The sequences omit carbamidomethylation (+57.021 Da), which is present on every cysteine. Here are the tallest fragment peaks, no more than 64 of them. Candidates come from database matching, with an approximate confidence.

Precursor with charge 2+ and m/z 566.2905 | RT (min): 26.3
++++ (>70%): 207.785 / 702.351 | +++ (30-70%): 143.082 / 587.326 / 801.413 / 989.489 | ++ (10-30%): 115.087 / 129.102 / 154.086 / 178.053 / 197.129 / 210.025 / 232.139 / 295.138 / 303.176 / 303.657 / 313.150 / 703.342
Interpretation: AASTVDNGLAGR 0.99
Elemental formula: C45H78N16O18
Share of listed intensity explained: 63%
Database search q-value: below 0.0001
Protein match: 6-deoxyerythronolide-B synthase (RAM_03160, A0A9R0NR59)
Residues: 3207-3218
Protein's organism: Amycolatopsis mediterranei
Stretches of unproven order: S3-T4, N7-L9, G11-R12
Interpreted peaks:
y2+: 232.139
y3+: 303.176
y6+: 587.326
y7+: 702.351
y8+: 801.413
y10+: 989.489
b2+: 143.082
b4-H2O+: 313.150
a2+: 115.087

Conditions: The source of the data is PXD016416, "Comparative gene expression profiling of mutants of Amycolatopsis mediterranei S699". Derived from Amycolatopsis mediterranei S699. Proteome profiling compares wild type Amycolatopsis mediterranei S699 with the mutant DCO#34, which produces 24-desmethylrifamycin B, at 42 h and 96 h of growth to study how rifamycin and its analog are made. A strain that does not produce the analog serves as negative control. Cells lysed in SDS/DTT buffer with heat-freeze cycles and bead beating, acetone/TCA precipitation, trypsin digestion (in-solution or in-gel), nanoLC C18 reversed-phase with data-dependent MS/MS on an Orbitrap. The enzyme used for digestion was trypsin. Recorded on Q Exactive.